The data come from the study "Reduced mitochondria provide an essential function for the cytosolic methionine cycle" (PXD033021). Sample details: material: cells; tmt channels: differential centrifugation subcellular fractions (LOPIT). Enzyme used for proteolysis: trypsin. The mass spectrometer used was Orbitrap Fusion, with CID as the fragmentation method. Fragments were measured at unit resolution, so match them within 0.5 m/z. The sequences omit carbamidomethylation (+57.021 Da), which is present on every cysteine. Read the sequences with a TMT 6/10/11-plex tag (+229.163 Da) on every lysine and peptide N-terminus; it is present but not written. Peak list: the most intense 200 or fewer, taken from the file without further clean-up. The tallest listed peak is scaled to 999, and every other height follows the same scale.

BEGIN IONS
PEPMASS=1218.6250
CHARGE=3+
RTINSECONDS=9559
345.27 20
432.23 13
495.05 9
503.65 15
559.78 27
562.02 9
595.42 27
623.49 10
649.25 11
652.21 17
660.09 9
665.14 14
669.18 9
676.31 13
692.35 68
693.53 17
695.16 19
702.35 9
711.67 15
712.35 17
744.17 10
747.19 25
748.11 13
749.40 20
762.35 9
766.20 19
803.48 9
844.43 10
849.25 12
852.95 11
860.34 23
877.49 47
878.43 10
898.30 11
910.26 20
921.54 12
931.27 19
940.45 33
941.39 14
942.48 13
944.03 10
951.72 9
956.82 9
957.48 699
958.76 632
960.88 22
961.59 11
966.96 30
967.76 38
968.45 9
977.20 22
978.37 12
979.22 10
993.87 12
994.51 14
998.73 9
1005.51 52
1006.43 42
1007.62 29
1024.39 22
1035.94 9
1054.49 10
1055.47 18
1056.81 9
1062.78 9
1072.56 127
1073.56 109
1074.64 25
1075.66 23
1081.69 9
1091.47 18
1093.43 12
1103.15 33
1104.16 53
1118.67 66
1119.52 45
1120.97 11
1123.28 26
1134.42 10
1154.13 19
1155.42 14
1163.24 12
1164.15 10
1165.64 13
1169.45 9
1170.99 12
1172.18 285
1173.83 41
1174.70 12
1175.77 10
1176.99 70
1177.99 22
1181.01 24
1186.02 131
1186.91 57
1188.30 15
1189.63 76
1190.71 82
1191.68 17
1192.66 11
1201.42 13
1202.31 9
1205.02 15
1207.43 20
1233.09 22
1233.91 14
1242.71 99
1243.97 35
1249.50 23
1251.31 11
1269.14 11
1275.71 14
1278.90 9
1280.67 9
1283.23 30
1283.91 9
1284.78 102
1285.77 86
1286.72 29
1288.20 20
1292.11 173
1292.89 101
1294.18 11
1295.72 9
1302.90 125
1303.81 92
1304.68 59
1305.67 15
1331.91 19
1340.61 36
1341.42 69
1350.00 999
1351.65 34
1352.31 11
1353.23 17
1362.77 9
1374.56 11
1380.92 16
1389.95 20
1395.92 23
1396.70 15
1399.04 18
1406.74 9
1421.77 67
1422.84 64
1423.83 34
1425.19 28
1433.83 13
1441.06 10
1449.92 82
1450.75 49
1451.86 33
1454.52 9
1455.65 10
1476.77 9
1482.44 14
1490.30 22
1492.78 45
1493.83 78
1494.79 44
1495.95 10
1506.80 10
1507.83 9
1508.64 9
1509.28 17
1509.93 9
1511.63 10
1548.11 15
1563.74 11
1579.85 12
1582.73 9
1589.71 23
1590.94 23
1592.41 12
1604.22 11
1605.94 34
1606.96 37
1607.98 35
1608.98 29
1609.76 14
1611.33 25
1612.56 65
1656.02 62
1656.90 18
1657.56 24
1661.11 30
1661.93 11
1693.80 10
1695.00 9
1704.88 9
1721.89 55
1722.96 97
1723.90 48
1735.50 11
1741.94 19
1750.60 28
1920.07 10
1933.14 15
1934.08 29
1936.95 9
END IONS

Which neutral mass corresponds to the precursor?
Taking the proton mass 1.00728 off the m/z and then multiplying by 3 gives 3652.853 Da.

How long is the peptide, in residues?
31 amino acid residues.

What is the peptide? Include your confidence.
DSPYGQQLAIFGTNPTEIAHLVDPLANQVCR - 99%

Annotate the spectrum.
y8 (957.48), b22^2 (1292.11), b20^2 (1186.02), y9 (1072.56), b10 (1302.90), y9 isotope (1073.56), y11 (1284.78), b10 isotope (1303.81), y11 isotope (1285.77), b11 (1449.92), b9 (1189.63), b4 (692.35), y12 (1421.77), b8 (1118.67), y12 isotope (1422.84), b14 (1721.89), b7 (1005.51), b11 isotope (1450.75), b6 (877.49), y13 (1492.78), b8 isotope (1119.52), b7 isotope (1006.43), y14 isotope (1606.96), y14 (1605.94), y20^2 (1103.15), y17^2 (966.96), b5 (749.40), b1 (345.27), b4 isotope (693.53), b6 isotope (878.43)

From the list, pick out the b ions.
b1, b4, b5, b6, b7, b8, b9, b10, b11, b14, b20 and b22.

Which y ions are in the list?
y8, y9, y11, y12, y13, y14, y17 and y20.

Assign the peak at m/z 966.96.
m/z 966.96 represents y17^2, namely the last 17 residues (PTEIAHLVDPLANQVCR), charge 2+.